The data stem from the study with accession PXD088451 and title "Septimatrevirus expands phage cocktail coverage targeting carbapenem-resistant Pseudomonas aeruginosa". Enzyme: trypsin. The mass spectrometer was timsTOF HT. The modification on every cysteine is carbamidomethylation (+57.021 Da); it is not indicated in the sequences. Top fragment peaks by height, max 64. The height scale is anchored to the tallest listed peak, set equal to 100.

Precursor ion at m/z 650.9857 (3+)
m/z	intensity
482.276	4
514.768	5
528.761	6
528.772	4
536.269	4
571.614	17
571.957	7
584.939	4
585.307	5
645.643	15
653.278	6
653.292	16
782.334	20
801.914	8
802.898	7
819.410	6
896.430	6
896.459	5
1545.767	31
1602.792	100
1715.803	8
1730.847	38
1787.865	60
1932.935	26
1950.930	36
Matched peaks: y5 = 653.29 | y6 +E = 782.33 | y13 = 1545.77 | y14 +G = 1602.79 | y15 +Q = 1730.85 | y16 +G = 1787.87 | b10 2+ = 528.76 | b11 2+ +I = 585.31 | precursor = 1950.93
Assignment: YGQGPSRPNVIEGEYER
Match probability: 90%
Theoretical neutral mass: 1949.9232 Da; Precursor mass error: +6.2 ppm; Share of listed intensity explained: 70%; Bonds covered: 7 of 16; Precursor neutral mass: 1949.935 Da